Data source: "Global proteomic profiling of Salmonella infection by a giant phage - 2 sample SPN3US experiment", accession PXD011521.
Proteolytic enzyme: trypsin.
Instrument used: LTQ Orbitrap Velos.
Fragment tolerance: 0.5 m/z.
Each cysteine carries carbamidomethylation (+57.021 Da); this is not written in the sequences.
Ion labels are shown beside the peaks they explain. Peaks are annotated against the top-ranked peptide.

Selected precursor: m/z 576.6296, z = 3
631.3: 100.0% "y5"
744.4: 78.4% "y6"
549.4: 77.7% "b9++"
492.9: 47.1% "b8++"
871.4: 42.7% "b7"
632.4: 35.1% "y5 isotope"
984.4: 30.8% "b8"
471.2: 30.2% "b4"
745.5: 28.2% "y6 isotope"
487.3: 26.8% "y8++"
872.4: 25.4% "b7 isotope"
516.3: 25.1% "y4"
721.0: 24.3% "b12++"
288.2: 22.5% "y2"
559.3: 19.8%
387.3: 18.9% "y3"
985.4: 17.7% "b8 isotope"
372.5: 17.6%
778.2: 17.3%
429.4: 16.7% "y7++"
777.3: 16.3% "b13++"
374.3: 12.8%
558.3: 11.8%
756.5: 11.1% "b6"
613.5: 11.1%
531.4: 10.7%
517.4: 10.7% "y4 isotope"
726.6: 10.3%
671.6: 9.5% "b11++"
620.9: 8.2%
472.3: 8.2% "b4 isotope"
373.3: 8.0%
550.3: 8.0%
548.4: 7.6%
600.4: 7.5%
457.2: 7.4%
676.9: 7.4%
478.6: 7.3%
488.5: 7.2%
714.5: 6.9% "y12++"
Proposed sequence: [Acetyl]-EEAVVWDILDEVIR
Estimated probability: 0.85
Alternatives: none found
Mods: acetylation on the N-terminus; Theoretical neutral mass: 1726.8778 Da; Error: -6.2 ppm; Measured neutral mass: 1726.867 Da